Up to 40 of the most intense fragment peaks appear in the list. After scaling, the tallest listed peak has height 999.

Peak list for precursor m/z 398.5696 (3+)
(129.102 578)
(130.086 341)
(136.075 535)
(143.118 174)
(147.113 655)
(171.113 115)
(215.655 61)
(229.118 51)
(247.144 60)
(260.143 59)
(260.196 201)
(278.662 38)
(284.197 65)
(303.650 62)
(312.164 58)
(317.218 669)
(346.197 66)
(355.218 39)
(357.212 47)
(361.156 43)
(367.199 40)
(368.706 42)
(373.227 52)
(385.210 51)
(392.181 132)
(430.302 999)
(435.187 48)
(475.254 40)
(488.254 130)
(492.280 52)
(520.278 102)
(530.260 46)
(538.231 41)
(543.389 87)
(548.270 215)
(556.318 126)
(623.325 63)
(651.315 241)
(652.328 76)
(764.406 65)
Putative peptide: MKLDYILGLK
Certainty: 99%
Molecular formula: C56H96N12O14S; Matched intensity: 83%; From protein: Small ribosomal subunit protein uS4 (Rps9, Q6ZWN5); Taxon: Mus musculus; Order taken from the database: M1-K2
Identified fragments: 129.102 [y1-18], 130.086 [y1-17], 136.075 [Imm-Y], 143.118 [int(LG-28)], 147.113 [y1], 171.113 [int(LG)], 215.655 [y4^2], 229.118 [int(LD)], 260.143 [b2], 260.196 [y2], 284.197 [int(ILG)], 317.218 [y3], 355.218 [b3-18], 357.212 [int(KLD)], 373.227 [b3], 392.181 [int(LDY)], 430.302 [y4], 488.254 [b4], 520.278 [int(KLDY)], 543.389 [y5], 623.325 [a5], 651.315 [b5], 764.406 [b6]

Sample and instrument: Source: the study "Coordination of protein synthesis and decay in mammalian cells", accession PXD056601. Material from Mus musculus was analysed. The protease used was trypsin. The measurements used Orbitrap Exploris 480 as the mass spectrometer and HCD for fragmentation.